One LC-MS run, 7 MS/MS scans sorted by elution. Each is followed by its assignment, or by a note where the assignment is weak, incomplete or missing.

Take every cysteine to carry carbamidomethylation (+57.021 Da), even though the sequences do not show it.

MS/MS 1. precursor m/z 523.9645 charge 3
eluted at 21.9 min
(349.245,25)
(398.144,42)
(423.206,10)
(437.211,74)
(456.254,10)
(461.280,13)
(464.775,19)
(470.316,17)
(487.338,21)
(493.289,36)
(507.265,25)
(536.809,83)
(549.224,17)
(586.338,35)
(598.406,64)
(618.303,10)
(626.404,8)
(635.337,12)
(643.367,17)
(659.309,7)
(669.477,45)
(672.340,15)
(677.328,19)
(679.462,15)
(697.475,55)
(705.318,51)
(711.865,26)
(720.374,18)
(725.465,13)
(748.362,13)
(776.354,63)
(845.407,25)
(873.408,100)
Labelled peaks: 549.224 = y(5) | 705.318 = y(7) | 776.354 = y(8) | 873.408 = y(9) | 437.211 = y(9)++ | 470.316 = b(4) | 598.406 = b(5) | 697.475 = b(6) | 349.245 = b(6)++ | 679.462 = b(6)-H2O | 669.477 = a(6)
Top candidate: RISLKVPAGVDS(+27.99)GSR
Estimated confidence: unlikely, 20%
Other contenders: RISLKVPAGVDSGS(+27.99)R (unlikely, 20%)
Positional isomers that this scan does not fully resolve.
Neutral mass: 1568.872 Da

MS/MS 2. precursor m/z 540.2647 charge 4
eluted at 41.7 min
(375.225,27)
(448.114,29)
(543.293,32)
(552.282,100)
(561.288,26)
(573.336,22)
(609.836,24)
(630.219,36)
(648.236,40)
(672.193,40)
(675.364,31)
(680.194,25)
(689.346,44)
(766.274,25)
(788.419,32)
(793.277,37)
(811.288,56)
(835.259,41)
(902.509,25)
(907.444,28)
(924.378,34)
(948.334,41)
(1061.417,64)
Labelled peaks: 375.225 = y(3) | 689.346 = y(7) | 788.419 = y(8) | 672.193 = b(6) | 835.259 = b(7) | 948.334 = b(8) | 1061.417 = b(9)
Top candidate: ISCDGDYLLPVIVGDAAVEK + an aluminium ion in place of three protons (+23.958 Da) (site open)
Estimated confidence: possible, 40%
Neutral mass: 2157.030 Da

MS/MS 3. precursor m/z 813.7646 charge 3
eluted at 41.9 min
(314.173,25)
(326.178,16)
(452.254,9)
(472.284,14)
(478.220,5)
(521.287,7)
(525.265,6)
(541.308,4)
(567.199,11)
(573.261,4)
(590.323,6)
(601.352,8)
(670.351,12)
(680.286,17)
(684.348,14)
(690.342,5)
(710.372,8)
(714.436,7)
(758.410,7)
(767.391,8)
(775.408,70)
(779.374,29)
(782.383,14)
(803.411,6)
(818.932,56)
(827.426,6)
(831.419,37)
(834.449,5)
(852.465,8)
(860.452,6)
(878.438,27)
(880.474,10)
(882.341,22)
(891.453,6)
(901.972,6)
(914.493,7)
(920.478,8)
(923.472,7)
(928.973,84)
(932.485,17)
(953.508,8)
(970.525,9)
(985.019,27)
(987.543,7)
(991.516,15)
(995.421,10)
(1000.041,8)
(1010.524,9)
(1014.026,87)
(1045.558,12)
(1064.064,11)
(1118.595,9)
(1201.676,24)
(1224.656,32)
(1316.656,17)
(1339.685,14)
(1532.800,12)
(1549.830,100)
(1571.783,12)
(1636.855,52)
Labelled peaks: none
Top candidate: none found
Neutral mass: 2438.272 Da

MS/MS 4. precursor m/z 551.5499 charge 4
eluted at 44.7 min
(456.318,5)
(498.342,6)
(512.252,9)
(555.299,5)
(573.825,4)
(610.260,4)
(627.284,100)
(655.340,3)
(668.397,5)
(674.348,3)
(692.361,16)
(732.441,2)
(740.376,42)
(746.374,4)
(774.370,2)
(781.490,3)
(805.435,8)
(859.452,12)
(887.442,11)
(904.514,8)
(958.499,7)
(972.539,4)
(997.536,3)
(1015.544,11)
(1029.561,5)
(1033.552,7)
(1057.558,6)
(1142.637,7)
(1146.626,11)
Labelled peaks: 456.318 = y(4) | 692.361 = y(6) | 805.435 = y(7) | 904.514 = y(8) | 1033.552 = y(9) | 1146.626 = y(10) | 573.825 = y(10)++ | 512.252 = b(6) | 627.284 = b(7) | 740.376 = b(8) | 887.442 = b(9) | 1057.558 = b(11) | 674.348 = y(6)-H2O | 1015.544 = y(9)-H2O | 958.499 = y(18)-NH3++ | 610.260 = b(7)-NH3
Top candidate: RGGSPGDLFAVIEVIPDPVLK, carrying an aluminium ion in place of three protons (+23.958 Da) at an undetermined site
Estimated confidence: probable, 90%
Neutral mass: 2202.170 Da

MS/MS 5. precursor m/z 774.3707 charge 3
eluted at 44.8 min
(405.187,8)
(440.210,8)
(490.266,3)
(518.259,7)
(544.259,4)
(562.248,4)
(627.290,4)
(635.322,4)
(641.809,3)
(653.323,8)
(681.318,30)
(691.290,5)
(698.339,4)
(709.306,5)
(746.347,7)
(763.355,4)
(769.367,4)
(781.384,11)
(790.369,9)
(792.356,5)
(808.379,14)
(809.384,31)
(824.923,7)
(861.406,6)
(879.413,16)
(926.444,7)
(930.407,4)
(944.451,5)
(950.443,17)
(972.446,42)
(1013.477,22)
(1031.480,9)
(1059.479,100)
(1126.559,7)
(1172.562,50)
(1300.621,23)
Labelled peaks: 518.259 = y(4) | 681.318 = y(5) | 809.384 = y(6) | 972.446 = y(7) | 1059.479 = y(8) | 1172.562 = y(9) | 1300.621 = y(10) | 709.306 = b(6) | 808.379 = b(7) | 879.413 = b(8) | 950.443 = b(9) | 792.356 = y(6)-NH3 | 641.809 = y(10)-H2O++ | 691.290 = b(6)-H2O | 790.369 = b(7)-H2O | 861.406 = b(8)-H2O
Top candidate: YTDESLVAAAQLSYQYIS(+27.99)DR
Estimated confidence: probable, 85%
Elemental formula: C102H153N25O37
Theoretical neutral mass: 2320.0859 Da
Error: +1.9 ppm
Intensity explained: 73%
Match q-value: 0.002
Protein: Chaperone protein ClpC1, chloroplastic (CLPC1, Q9FI56)
Neutral mass: 2320.090 Da

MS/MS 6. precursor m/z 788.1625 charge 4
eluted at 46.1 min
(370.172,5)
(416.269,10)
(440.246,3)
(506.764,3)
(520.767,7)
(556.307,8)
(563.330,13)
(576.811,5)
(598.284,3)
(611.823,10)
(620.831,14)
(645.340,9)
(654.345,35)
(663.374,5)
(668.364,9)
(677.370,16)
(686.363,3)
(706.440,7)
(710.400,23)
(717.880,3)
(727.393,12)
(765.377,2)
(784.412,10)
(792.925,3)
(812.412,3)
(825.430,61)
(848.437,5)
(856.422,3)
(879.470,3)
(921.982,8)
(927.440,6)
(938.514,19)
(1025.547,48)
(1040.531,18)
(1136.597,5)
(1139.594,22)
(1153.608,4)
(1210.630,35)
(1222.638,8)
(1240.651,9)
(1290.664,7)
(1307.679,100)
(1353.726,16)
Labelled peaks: 416.269 = y(4) | 563.330 = y(5) | 710.400 = y(6) | 825.430 = y(7) | 938.514 = y(8) | 1025.547 = y(9) | 1153.608 = y(10) | 1210.630 = y(11) | 1307.679 = y(12) | 654.345 = y(12)++ | 440.246 = b(4) | 812.412 = b(7) | 927.440 = b(8) | 1040.531 = b(9) | 520.767 = b(9)++ | 1139.594 = b(10) | 1240.651 = b(11) | 620.831 = b(11)++ | 1353.726 = b(12) | 677.370 = b(12)++ | 784.412 = b(14)++ | 848.437 = b(15)++ | 921.982 = b(16)++ | 1290.664 = y(12)-NH3 | 645.340 = y(12)-H2O++ | 1222.638 = b(11)-H2O | 611.823 = b(11)-H2O++ | 668.364 = b(12)-H2O++ | 370.172 = internal PGQS | 598.284 = internal PGQSID
Top candidate: TD(-18.01)KIKDEDIVTLVDQFPGQSIDFFGALR
Estimated confidence: unlikely, 35%
Other contenders: TDKIKD(-18.01)EDIVTLVDQFPGQSIDFFGALR (unlikely, 20%); T(-18.01)DKIKDEDIVTLVDQFPGQSIDFFGALR (unlikely, 15%); TDKIKDED(-18.01)IVTLVDQFPGQSIDFFGALR (unlikely, 10%)
Positional isomers that this scan does not fully resolve.
Neutral mass: 3148.621 Da

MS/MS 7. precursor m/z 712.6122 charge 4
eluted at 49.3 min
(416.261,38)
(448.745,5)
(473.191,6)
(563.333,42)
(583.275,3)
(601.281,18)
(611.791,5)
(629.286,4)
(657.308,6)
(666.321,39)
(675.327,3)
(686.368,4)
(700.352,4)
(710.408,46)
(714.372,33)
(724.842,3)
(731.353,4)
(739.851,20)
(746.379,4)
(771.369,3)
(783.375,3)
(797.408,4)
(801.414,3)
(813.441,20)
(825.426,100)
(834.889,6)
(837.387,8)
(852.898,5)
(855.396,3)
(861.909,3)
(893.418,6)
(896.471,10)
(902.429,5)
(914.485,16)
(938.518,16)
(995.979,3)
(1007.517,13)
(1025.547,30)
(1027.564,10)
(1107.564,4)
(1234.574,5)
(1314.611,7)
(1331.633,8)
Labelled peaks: none
Top candidate: no confident match
Neutral mass: 2846.420 Da

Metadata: Organism: Arabidopsis thaliana. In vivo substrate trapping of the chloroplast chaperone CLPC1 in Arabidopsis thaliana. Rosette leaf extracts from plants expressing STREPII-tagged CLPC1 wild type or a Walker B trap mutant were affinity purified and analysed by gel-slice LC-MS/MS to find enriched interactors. Sample conditions: material: rosette leaf, StrepTactin affinity eluate. The sample was digested using trypsin. The experiment used Q Exactive as its mass spectrometer.